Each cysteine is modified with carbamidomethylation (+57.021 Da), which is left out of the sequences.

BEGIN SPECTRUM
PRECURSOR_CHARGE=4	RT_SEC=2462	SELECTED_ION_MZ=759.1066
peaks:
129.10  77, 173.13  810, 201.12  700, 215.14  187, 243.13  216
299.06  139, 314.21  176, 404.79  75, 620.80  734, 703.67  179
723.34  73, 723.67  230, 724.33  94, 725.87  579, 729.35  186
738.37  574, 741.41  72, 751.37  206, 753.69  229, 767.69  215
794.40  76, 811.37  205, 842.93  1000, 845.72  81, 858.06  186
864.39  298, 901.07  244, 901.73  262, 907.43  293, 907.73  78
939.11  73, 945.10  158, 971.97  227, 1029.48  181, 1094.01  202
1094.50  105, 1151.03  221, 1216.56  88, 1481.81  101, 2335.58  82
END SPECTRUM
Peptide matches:
- TVLEGTMDQDEEPHPVLEAEETRHNR at M+1, probable, 90%
Calculated mass: 3031.3941 Da
Explained intensity: 51%
Backbone bonds with an ion: 10 of 25
What each peak is:
  173.13 a2
  201.12 b2
  215.14 int(LE-28)
  243.13 int(LE)
  314.21 b3
  725.87 y12^2
  729.35 y18^3
  767.69 y19^3
  794.40 y13^2
  811.37 y20^3
  842.93 y14^2
  971.97 y16^2
  1029.48 y17^2
  1151.03 y19^2
  1216.56 y20^2

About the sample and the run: Source species: Homo sapiens. Fragmentation: HCD.